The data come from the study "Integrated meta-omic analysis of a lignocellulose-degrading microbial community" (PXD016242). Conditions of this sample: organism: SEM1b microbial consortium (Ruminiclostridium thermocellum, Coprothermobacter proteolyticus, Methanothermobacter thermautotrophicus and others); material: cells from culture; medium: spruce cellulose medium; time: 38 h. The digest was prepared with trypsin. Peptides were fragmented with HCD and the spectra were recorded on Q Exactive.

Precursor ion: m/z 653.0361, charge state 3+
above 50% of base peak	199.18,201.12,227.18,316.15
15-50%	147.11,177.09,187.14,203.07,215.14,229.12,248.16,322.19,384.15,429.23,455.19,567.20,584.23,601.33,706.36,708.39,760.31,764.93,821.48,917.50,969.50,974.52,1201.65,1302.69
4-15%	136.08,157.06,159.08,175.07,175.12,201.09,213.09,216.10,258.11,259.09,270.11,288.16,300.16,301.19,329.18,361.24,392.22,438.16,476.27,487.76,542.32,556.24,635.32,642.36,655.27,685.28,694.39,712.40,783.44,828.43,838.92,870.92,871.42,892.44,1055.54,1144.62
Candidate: SDIIILTGGLGPTKDDLTK (prob. 99%)
Mods: none
Calculated mass: 1956.0779 Da
Backbone bonds with an ion: 13 of 18
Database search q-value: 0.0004
Source protein: Putative competence-damage inducible protein (cinA, F4LUA5)
Species: Tepidanaerobacter acetatoxydans
Measured neutral mass: 1956.086 Da
Order not fixed by the main ion series: S1-D2, G9-L10, P12-D15
Fragment ions: 147.11 (y1), 248.16 (y2), 361.24 (y3), 476.27 (y4), 917.50 (y8), 974.52 (y9), 487.76 (y9++), 1144.62 (y11), 1201.65 (y12), 601.33 (y12++), 1302.69 (y13), 708.39 (y14++), 764.93 (y15++), 821.48 (y16++), 203.07 (b2), 316.15 (b3), 429.23 (b4), 542.32 (b5), 175.07 (a2), 288.16 (a3), 216.10 (internal TGG), 329.18 (internal LTGG)